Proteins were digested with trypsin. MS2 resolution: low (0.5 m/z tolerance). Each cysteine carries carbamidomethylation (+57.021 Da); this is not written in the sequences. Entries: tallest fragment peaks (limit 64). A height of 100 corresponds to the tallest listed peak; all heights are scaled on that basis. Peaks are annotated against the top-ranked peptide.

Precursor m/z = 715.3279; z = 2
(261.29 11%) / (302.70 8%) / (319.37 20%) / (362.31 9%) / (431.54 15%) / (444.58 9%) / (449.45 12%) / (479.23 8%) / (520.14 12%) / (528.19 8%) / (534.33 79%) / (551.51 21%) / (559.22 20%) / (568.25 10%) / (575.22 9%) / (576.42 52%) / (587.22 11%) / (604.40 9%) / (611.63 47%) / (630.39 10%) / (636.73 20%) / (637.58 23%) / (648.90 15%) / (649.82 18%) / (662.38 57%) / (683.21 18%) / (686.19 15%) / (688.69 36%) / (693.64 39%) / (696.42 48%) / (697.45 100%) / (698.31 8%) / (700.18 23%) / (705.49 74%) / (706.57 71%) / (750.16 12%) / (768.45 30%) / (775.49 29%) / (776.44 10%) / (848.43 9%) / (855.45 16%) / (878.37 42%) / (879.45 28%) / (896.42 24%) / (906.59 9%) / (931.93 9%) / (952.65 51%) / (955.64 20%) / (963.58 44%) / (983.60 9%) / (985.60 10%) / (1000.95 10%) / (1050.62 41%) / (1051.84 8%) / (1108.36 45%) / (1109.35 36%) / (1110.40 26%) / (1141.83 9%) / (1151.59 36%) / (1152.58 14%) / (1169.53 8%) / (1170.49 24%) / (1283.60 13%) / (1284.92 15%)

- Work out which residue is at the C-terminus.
  That is lysine (K).

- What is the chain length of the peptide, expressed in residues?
  Peptide length = 12 residues.

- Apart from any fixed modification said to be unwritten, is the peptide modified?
  No, none to report.

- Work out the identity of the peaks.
  y(2) (261.29) | y(4) (534.33) | y(10)^2+ (576.42) | y(5) (662.38) | b(7) (768.45) | y(6) (775.49) | y(6) isotope (776.44) | b(8) (896.42) | y(7) (906.59) | y(8) (963.58) | b(9) (983.60) | y(9) (1050.62) | y(10) (1151.59) | b(10) (1169.53) | b(11) (1283.60)

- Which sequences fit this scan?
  {"DYTSGMLQSWNK": "99%"}

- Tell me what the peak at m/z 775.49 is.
  mz=775.49; ion=y(6); description=the last 6 residues (LQSWNK), charge 1+

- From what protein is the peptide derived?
  Glycoside hydrolase family 16 protein (M408DRAFT_75317, A0A0C2WEJ9), residues 240 to 251.

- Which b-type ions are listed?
  b7, b8, b9, b10 and b11.